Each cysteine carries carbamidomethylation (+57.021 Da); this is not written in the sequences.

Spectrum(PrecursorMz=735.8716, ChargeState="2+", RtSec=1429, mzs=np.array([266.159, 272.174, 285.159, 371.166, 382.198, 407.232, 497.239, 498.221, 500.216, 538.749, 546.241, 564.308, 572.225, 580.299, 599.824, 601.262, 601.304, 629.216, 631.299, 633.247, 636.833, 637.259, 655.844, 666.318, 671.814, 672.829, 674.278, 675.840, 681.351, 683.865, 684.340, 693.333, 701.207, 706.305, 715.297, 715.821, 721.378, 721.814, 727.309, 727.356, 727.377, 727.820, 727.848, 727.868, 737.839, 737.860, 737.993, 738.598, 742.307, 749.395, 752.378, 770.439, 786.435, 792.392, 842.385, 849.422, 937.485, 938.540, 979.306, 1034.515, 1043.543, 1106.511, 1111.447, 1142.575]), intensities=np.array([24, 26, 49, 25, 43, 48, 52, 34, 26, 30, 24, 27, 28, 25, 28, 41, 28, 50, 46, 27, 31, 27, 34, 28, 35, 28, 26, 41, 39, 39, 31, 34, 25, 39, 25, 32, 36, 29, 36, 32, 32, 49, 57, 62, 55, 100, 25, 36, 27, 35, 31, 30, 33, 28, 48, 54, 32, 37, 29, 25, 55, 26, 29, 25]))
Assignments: b2 = 266.159, y4-NH3 = 497.239, y5 = 601.304, y12++ = 671.814, b6-NH3 = 681.351, y6-H2O = 684.340, precursor-NH3++ = 727.356, b7-NH3 = 752.378
Matches: {"KHLTSMATSYFGK": "60%", "something unlisted": "40%"}
Measured neutral mass: 1469.729 Da

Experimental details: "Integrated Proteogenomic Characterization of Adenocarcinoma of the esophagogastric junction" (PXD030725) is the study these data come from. Organism of origin: Homo sapiens. Sample details: material: esophagogastric junction tissue. Proteins were digested with trypsin. These spectra were measured on autoflex.